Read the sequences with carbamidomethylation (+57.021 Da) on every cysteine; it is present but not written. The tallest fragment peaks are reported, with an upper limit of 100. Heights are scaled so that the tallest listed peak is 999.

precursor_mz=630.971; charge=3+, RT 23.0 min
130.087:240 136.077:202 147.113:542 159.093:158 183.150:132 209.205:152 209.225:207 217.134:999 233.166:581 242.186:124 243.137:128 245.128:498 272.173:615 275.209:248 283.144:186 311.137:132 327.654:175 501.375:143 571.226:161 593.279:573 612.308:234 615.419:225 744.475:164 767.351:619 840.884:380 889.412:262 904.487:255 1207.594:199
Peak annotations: y1 at 147.113, y2 at 275.209, y4 at 501.375, y5 at 615.419, y7 at 904.487, y10 at 1207.594, y12^2 at 767.351, y13^2 at 840.884, y14^2 at 889.412, y14^3 at 593.279, y1-17 at 130.087, a2 at 183.150, int. PF-28 at 217.134, int. LK at 242.186, int. PF at 245.128, int. FY-28 at 283.144, int. FY at 311.137, int. PFYM[Dioxidation] at 571.226, immonium Y at 136.077
Proposed sequence: IPFYM[Dioxidation]STDCENLLKK [90%]
Mods: dioxidation on M5 | Share of listed intensity explained: 72% | Stretches of unproven order: Y4-M5, S6-D8, C9-E10

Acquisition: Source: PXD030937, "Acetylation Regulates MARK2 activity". organism=Homo sapiens. Experimental condition: strain: 293A; material: immunopurified MARK2 gel band from transfected cells; genotype: MARK2-K82R (kinase inactive) overexpression. The proteins had been digested by trypsin. Instrument used: Q Exactive HF. Fragmentation used: HCD.